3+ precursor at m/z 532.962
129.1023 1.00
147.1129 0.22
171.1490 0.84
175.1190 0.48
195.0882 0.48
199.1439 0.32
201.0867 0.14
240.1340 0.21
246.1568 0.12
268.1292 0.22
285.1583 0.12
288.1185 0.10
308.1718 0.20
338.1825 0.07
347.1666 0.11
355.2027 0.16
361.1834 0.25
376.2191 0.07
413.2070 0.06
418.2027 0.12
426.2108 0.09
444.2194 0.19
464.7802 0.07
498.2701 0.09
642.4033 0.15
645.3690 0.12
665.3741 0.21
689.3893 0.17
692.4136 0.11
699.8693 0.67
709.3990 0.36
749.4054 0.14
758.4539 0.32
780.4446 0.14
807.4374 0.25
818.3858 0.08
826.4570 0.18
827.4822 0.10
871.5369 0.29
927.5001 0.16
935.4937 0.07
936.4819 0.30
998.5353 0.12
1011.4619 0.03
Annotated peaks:
  147.1129 y1 +K
  689.3893 y6
  826.4570 y7 +H
  927.5001 y8 +T
  998.5353 y9 +A
  699.8693 y13^2
  749.4054 y14^2 +V
  199.1439 b2 +VV
  129.1023 y1-H2O
  171.1490 a2
  288.1185 int(AES)
Proposed peptide: VVAESLATHSGRLEK
Certainty: confident, 99%
Could also be: n/a
PTMs: none
Chemical formula: C68H117N21O23
Monoisotopic mass: 1595.8631 Da
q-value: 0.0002
Protein: Protein ELYS (Ahctf1, Q8CJF7)
Residues: 1296-1310
Species: Mus musculus
Observed mass: 1595.864 Da
Order not fixed by the main ion series: A3-L6, S10-E14

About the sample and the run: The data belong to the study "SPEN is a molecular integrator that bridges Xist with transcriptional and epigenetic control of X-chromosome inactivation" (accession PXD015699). Organism: Mus musculus. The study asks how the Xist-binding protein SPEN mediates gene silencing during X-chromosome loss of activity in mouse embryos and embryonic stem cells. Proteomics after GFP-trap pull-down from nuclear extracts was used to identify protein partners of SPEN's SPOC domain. Sample details: material: nuclear extract; extract: GFP-trap immunoprecipitate. Enzyme used for proteolysis: trypsin. Fragment spectra were generated by HCD and measured on Q Exactive HF-X.